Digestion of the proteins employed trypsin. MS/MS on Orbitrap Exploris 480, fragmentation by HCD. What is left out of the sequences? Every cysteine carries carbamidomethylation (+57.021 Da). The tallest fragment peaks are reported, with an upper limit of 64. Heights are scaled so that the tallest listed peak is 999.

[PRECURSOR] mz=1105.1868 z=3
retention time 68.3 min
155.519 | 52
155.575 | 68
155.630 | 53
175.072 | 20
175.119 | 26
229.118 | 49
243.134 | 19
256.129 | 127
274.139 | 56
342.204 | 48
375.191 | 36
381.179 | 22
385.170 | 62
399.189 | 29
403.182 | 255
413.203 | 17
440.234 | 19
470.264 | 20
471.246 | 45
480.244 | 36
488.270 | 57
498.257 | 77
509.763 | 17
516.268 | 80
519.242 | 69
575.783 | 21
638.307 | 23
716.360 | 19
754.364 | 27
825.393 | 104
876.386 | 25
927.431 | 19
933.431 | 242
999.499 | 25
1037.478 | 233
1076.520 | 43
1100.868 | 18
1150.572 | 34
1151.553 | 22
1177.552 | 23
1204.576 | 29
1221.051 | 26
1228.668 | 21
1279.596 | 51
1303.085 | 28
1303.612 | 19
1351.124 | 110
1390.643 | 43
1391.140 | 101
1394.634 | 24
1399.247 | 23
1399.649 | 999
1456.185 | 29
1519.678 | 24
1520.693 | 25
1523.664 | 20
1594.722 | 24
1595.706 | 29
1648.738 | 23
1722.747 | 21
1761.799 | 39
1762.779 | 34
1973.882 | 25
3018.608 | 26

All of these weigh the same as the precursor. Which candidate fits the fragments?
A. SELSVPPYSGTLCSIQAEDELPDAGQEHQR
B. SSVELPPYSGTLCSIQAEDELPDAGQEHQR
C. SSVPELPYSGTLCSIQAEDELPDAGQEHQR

Choice B (SSVELPPYSGTLCSIQAEDELPDAGQEHQR). b and y ions that find a matching peak: 19 for A, 24 for B and 20 for C.

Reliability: 99%
Fragment annotation:
- b2, 175.07
- y1, 175.12
- int(VE), 229.12
- int(EL), 243.13
- b3-18, 256.13
- b3, 274.14
- int(VEL), 342.20
- a4, 375.19
- b4-18, 385.17
- b4, 403.18
- y7^2+, 413.20
- y3, 440.23
- a5, 488.27
- b5-18, 498.26
- b5, 516.27
- y9^2+, 519.24
- y10^2+, 575.78
- y6, 754.36
- y7, 825.39
- y9, 1037.48
- y10, 1150.57
- y21^2+, 1177.55
- y22^2+, 1221.05
- y11, 1279.60
- y24^2+, 1351.12
- y25-18^2+, 1390.64
- y25-17^2+, 1391.14
- y12, 1394.63
- y25^2+, 1399.65
- y26^2+, 1456.19
- y27^2+, 1520.69
- y13, 1523.66
- y14, 1594.72
- y15, 1722.75